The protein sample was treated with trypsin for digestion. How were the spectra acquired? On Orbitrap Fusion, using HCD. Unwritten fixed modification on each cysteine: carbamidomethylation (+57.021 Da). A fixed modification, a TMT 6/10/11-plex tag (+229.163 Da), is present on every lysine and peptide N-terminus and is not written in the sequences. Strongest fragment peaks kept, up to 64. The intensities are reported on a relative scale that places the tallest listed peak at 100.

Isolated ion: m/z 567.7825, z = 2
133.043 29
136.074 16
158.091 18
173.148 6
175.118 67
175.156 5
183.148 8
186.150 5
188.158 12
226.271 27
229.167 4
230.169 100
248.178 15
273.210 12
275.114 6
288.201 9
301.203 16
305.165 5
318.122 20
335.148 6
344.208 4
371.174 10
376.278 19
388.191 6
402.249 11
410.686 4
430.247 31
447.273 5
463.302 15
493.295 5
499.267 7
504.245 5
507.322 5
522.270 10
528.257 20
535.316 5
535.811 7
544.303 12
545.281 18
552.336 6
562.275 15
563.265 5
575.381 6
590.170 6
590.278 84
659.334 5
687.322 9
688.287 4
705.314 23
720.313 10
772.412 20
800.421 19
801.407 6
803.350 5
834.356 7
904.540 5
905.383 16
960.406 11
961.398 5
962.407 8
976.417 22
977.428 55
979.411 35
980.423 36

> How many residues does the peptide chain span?
The peptide is 7 residues long.

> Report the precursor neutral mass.
Neutral mass: 1133.550 Da; formula: (m/z − 1.00728) × 2.

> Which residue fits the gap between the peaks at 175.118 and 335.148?
Between the peaks lies a gap of 160.030, matching cysteine (C) with carbamidomethylation, for which the residue mass is 160.031.

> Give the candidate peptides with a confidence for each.
AECPLCR (confident)

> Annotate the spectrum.
* 175.118 = y1
* 335.148 = y2
* 545.281 = y4
* 705.314 = y5
* 834.356 = y6
* 301.203 = b1
* 430.247 = b2
* 590.278 = b3
* 687.322 = b4
* 800.421 = b5
* 158.091 = y1-NH3
* 318.122 = y2-NH3
* 528.257 = y4-NH3
* 688.287 = y5-NH3
* 273.210 = a1
* 402.249 = a2
* 562.275 = a3
* 659.334 = a4
* 371.174 = int. CPL
* 133.043 = imm C(cam)
* 230.169 = whole tag

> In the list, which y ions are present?
y1, y2, y4, y5 and y6.

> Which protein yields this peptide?
Peroxisome biogenesis factor 10 (PEX10, O60683), residues 305 to 311.

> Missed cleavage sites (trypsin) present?
No site was missed.

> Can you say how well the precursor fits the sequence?
Error -1.8 ppm vs. calculated m/z 567.7835.